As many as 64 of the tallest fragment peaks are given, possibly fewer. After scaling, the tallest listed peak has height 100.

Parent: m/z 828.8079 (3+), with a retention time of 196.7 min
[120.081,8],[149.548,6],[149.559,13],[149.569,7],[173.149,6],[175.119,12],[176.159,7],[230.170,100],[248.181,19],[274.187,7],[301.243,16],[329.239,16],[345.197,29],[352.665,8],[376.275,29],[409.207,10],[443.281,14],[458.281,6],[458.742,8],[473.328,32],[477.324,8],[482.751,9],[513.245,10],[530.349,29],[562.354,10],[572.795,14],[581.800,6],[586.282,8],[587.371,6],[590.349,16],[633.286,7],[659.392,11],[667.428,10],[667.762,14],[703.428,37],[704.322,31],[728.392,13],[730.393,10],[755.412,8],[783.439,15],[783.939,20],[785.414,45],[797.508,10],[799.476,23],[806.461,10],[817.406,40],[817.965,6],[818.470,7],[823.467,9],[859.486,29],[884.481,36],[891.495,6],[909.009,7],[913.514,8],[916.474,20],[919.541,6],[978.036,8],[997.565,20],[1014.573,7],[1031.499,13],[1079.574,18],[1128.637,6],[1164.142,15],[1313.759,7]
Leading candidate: (+229.16)-VNFIFNDK(+229.16)EIFEGPK(+229.16)
Chance of being right: 99%
PTMs: a TMT 6/10/11-plex tag on the N-terminus, a TMT 6/10/11-plex tag on K8 and a TMT 6/10/11-plex tag on K15
Formula: C109[13C]12H185N22[15N]3O30
Cleavages seen: 12 of 14
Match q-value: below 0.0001
Residues the ladder does not order: N6-D7, K8-E9
Fragment annotation:
m/z 376.275: y(1)
m/z 473.328: y(2)
m/z 530.349: y(3)
m/z 659.392: y(4)
m/z 806.461: y(5)
m/z 919.541: y(6)
m/z 817.965: y(10)^2
m/z 891.495: y(11)^2
m/z 329.239: b(1)
m/z 443.281: b(2)
m/z 590.349: b(3)
m/z 703.428: b(4)
m/z 1079.574: b(7)
m/z 783.439: b(9)^2
m/z 913.514: b(11)^2
m/z 978.036: b(12)^2
m/z 301.243: a(1)
m/z 562.354: a(3)
m/z 120.081: imm(F)
m/z 230.170: intact tag
m/z 783.939: b(9)^2+i
m/z 818.470: y(10)^2+i
Probably co-isolated: (+229.16)-GGC(+57.02)EAIVDTGTSLIVGPVEEVR (3+, m/z 829.77): y(1) 175.119, y(2) 274.187, b(4) 633.286, b(5) 704.322, y(6) 728.392, y(7) 785.414, b(6) 817.406, y(8) 884.481, b(7) 916.474, y(9) 997.565, b(8) 1031.499

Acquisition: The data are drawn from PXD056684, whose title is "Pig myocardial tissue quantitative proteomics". Species: Sus scrofa domesticus. The sample: strain: Large White; material: myocardial tissue. The proteins were cleaved with trypsin. The measurements used Orbitrap Fusion as the mass spectrometer and HCD for fragmentation.